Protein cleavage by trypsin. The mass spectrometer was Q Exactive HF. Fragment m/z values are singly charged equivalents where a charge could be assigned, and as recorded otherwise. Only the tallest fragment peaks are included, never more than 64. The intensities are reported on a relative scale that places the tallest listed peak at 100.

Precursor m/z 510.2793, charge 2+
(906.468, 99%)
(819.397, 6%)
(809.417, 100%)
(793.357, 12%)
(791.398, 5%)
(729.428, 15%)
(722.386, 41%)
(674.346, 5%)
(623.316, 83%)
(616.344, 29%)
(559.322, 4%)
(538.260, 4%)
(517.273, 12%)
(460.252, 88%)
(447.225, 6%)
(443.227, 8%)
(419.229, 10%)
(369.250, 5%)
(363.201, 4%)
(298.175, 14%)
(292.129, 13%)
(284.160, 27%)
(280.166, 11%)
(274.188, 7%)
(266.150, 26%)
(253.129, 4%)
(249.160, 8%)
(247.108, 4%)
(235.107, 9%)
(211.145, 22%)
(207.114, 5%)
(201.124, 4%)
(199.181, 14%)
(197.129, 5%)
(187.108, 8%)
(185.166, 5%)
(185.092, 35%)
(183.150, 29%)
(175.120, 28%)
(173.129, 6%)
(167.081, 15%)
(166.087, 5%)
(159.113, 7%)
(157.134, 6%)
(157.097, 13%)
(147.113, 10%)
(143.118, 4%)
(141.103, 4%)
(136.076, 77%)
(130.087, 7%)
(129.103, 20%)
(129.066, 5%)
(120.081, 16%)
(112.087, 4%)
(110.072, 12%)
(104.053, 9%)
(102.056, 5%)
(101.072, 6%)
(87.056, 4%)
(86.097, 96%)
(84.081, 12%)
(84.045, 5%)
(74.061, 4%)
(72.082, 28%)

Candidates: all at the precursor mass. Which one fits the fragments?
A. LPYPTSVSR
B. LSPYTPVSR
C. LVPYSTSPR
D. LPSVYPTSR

Option D: LPSVYPTSR.

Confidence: very strong, 99%
Peak labels:
175.12: y1 +R
363.20: y3 +TS
460.25: y4 +P
623.32: y5 +Y
722.39: y6 +V
809.42: y7 +S
906.47: y8 +P
211.15: b2 +LP
298.18: b3 +S
443.23: y4-NH3
280.17: b3-H2O
183.15: a2
157.10: internal PS-CO
159.11: internal SV-CO
167.08: internal PS-H2O
185.09: internal PS
187.11: internal SV
266.15: internal PSV-H2O
284.16: internal PSV
447.23: internal PSVY
72.08: V immonium
74.06: T immonium
86.10: L/I immonium
112.09: R-NH3 immonium
136.08: Y immonium